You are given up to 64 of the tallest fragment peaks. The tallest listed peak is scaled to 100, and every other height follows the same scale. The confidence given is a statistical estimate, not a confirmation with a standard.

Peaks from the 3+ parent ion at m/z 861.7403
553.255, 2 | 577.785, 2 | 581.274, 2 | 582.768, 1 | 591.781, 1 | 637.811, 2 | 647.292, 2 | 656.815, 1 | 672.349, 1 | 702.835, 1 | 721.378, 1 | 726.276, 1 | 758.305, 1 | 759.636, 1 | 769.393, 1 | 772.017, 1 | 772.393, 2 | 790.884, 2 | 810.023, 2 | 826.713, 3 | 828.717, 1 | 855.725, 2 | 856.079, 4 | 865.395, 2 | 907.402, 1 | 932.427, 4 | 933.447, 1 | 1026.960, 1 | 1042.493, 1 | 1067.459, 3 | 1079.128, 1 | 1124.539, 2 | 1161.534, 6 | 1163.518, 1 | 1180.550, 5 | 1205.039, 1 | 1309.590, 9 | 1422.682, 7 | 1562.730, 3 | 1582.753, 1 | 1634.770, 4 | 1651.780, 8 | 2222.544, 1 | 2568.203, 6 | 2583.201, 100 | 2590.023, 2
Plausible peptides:
- TGVHHYSGNNIELGTAC[+57.0215]GK[+86.0368]YYR (35%)
- something unlisted (65%)
Matched peaks:
772.393: y5
932.427: y6
1161.534: y9
581.274: y9^2
637.811: y10^2
1163.518: y19^2
1067.459: b10
1180.550: b11
1309.590: b12
1422.682: b13
790.884: b15^2
1651.780: b16
1205.039: b21^2
702.835: b13-18^2
1562.730: b15-18
1634.770: b16-17
855.725: precursor-18^3
856.079: precursor-17^3
2583.201: precursor

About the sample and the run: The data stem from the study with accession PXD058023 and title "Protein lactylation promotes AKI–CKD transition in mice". This one is from Mus musculus. The proteins had been digested by trypsin. Run on timsTOF Pro. Where isotope peaks gave a fragment's charge, it was converted to its singly charged m/z.